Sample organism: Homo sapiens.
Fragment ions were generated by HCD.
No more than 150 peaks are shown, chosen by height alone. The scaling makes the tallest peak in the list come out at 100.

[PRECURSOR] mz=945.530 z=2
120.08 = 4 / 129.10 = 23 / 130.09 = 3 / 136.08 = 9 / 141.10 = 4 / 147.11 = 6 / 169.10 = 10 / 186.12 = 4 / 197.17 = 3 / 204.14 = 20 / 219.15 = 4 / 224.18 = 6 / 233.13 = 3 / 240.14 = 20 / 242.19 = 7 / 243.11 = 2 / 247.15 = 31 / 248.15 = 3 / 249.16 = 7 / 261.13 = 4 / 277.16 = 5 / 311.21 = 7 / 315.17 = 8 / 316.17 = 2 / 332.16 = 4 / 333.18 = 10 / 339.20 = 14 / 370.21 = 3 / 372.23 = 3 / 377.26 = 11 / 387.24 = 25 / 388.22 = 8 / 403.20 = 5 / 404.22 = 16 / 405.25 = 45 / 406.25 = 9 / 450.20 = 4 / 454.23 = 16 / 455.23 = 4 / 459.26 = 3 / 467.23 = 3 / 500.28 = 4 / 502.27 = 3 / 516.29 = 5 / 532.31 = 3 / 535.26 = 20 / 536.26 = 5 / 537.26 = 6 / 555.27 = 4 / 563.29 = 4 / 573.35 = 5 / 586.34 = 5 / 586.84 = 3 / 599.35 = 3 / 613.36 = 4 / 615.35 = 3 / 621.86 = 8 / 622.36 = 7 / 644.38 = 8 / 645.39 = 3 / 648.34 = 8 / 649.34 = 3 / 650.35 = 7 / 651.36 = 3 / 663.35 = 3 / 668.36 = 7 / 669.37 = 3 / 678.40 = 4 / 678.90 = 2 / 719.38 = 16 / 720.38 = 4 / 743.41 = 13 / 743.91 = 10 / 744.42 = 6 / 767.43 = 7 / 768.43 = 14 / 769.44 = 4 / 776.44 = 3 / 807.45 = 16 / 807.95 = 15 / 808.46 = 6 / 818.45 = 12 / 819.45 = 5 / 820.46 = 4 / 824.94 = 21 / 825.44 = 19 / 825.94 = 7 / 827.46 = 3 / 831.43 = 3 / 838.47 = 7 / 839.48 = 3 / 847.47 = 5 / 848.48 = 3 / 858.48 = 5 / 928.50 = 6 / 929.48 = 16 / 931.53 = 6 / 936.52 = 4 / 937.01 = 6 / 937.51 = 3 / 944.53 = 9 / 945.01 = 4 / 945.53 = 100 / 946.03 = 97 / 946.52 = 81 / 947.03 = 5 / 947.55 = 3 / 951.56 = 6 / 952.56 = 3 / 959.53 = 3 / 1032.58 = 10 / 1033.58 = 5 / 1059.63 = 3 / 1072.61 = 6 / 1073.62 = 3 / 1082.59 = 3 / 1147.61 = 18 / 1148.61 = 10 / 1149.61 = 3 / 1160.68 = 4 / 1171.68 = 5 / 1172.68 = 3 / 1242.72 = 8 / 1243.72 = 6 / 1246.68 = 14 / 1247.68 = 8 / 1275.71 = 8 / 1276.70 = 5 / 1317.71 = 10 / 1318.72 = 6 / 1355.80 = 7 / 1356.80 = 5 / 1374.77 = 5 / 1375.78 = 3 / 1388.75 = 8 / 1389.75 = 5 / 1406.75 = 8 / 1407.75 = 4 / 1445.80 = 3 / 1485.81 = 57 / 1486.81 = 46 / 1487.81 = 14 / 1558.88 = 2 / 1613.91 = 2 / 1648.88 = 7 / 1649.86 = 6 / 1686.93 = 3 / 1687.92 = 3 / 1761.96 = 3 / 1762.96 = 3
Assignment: KLYPAAVDTIVAIMAEGK (prob. 0.99)
Mods: none | Elemental formula: C86H144N20O25S | Calculated monoisotopic mass: 1889.0332 Da | Share of listed intensity explained: 77% | Bond coverage: 17 of 17 | From protein: Malignant T-cell-amplified sequence 1 (MCTS1, Q9ULC4) | Residues: 122-139 | Protein's organism: Homo sapiens | Neutral mass: 1889.045 Da
Peak assignments: y1 at 147.11; y2 at 204.14; y3 at 333.18; y4 at 404.22; y5 at 535.26; y6 at 648.34; y7 at 719.38; y8 at 818.45; y9 at 931.53; y10 at 1032.58; y11 at 1147.61; y12 at 1246.68; y13 at 1317.71; y14 at 1388.75; y15 at 1485.81; y15^2 at 743.41; y16 at 1648.88; y16^2 at 824.94; y17 at 1761.96; b2 at 242.19; b3 at 405.25; b5 at 573.35; b6 at 644.38; b8 at 858.48; b9 at 959.53; b10 at 1072.61; b11 at 1171.68; b11^2 at 586.34; b12 at 1242.72; b12^2 at 621.86; b13 at 1355.80; b13^2 at 678.40; b16 at 1686.93; y1-H2O at 129.10; y1-NH3 at 130.09; y2-H2O at 186.12; y3-H2O at 315.17; y13-H2O^2 at 650.35; b2-H2O at 224.18; b3-H2O at 387.24; b3-NH3 at 388.22; a3 at 377.26; precursor-H2O^2 at 936.52; precursor-NH3^2 at 937.01; precursor^2 at 945.53; PA-CO internal at 141.10; PA internal at 169.10; YP-CO internal at 233.13; PAA internal at 240.14; LY-CO internal at 249.16; YP internal at 261.13; LY internal at 277.16; YPA internal at 332.16; PAAV internal at 339.20; YPAA internal at 403.20; PAAVD internal at 454.23; Y immonium at 136.08; y3-H2O M+1 at 316.17; b3 M+1 at 406.25; PAAVD internal M+1 at 455.23; y5 M+1 at 536.26; b11^2 M+1 at 586.84; b12^2 M+1 at 622.36; b6 M+1 at 645.39; y6 M+1 at 649.34; b13^2 M+1 at 678.90; y7 M+1 at 720.38; y15^2 M+1 at 743.91; y8 M+1 at 819.45; y8 M+2 at 820.46; y16^2 M+1 at 825.44; y16^2 M+2 at 825.94; precursor-NH3^2 M+1 at 937.51; precursor^2 M+1 at 946.03; precursor^2 M+2 at 946.52; precursor^2 M+3 at 947.03; y10 M+1 at 1033.58; b10 M+1 at 1073.62; y11 M+1 at 1148.61; y11 M+2 at 1149.61; b11 M+1 at 1172.68; b12 M+1 at 1243.72; y12 M+1 at 1247.68; y13 M+1 at 1318.72; b13 M+1 at 1356.80; y14 M+1 at 1389.75; y15 M+1 at 1486.81; y15 M+2 at 1487.81; b16 M+1 at 1687.92; y17 M+1 at 1762.96